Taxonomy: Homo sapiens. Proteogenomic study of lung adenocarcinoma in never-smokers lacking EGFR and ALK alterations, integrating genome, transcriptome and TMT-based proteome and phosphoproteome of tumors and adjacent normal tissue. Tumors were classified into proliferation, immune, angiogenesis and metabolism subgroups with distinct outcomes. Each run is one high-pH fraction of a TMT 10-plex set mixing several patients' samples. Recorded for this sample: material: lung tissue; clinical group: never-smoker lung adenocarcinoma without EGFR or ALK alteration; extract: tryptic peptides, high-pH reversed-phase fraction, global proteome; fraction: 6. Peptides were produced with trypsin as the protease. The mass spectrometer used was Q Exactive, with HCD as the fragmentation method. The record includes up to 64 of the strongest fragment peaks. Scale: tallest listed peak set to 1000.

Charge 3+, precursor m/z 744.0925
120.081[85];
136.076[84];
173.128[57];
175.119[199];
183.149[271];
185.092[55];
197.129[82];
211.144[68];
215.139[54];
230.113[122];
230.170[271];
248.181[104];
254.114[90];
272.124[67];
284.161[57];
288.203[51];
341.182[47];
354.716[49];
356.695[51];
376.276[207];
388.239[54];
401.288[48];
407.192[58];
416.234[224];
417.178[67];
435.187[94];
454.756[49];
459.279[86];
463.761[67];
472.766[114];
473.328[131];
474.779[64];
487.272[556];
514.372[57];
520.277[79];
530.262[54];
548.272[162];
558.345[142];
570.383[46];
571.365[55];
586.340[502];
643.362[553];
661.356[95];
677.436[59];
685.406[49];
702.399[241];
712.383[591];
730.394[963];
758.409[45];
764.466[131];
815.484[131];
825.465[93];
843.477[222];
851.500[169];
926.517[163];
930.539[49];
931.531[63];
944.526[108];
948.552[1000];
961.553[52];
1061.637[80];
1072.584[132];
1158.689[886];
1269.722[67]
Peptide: (+229.16)-GEAVGSITQPLPSSYLIIR
Probability correct: 0.99
Precursor mass error: -0.7 ppm; From protein: Oxysterol-binding protein-related protein 8 (OSBPL8, Q9BZF1); Organism: Homo sapiens
Labelled peaks:
948.552,y8
730.394,b6
1158.689,y10
712.383,b6-H2O
487.272,b3
643.362,b5
586.340,b4
183.149,internal-PL-CO
230.170,intact tag
702.399,a6
416.234,b2
843.477,b7
175.119,y1
851.500,y7
926.517,b8-H2O
548.272,internal-PSSYL
558.345,a4
1072.584,b9
764.466,y6
815.484,a7
230.113,internal-TQ
944.526,b8
661.356,internal-PSSYLI
435.187,internal-PSSY
825.465,b7-H2O
254.114,internal-PSS-H2O
459.279,a3
136.076,Imm-Y
197.129,internal-IT-H2O
1061.637,y9
211.144,internal-PL
272.124,internal-PSS
1269.722,y11-NH3
474.779,y8^2+
931.531,y8-NH3
677.436,y5
514.372,y4
185.092,internal-PS
388.239,a2
215.139,internal-IT
288.203,y2
930.539,y8-H2O
401.288,y3